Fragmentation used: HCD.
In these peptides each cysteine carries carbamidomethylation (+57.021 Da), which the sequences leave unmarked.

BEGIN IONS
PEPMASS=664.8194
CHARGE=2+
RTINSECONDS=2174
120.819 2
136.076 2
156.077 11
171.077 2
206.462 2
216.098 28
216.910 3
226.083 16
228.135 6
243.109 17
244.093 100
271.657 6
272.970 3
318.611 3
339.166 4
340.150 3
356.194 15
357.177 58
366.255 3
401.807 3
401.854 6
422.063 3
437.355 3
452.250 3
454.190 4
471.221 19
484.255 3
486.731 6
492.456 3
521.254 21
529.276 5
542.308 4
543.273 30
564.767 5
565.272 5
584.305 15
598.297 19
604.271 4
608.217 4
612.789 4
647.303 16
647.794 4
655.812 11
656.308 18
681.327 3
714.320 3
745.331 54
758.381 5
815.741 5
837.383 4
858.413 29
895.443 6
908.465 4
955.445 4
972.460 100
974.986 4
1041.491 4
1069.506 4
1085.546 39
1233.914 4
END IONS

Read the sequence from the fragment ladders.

Precursor: m/z 664.8194; charge: 2+; neutral mass: 1327.624 Da.

In the y series, reading runs from the C-terminus and begins at water plus a proton (19.018):
y1 156.077: +137.059 = H
y2 243.109: +87.032 = S
y3 356.194: +113.085 = L/I
y4 484.255: +128.061 = Q
y5 598.297: +114.042 = N
y6 745.331: +147.034 = M(+15.99)
y7 858.413: +113.082 = L/I
y8 972.460: +114.047 = N
y9 1085.546: +113.086 = L/I
Delta (MH+ - last y): 243.09 = a gap (could be D + Q, or E + N, or G + W, in either order)

b ions: N-terminus first, starting mass one proton (1.007):
b2 244.093: +243.086 = a gap (could be D + Q, or E + N, or G + W, in either order)
b3 357.177: +113.084 = L/I
b4 471.221: +114.044 = N
b5 584.305: +113.084 = L/I

Partial sequence: [243.086 Da]LNLM[Oxidation]NQLSH. Any L could be I.

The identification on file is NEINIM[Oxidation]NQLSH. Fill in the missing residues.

NE accounts for the 243.086 gap (calc. 243.086).
Its calculated mass is 1327.619 Da, and the precursor gives 1327.624.

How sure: 99%
Marked peaks:
y1 156.077
a2 216.098
b2-18 226.083
internal-IN 228.135
y2 243.109
b2 244.093
b3-18 339.166
b3-17 340.150
y3 356.194
b3 357.177
b4-17 454.190
b4 471.221
y4 484.255
y8(2+) 486.731
y9(2+) 543.273
b5 584.305
y5 598.297
p-18(2+) 655.812
p-17(2+) 656.308
b6-17 714.320
y6 745.331
y7 858.413
y8-64 908.465
y8 972.460
b9-17 1069.506
y9 1085.546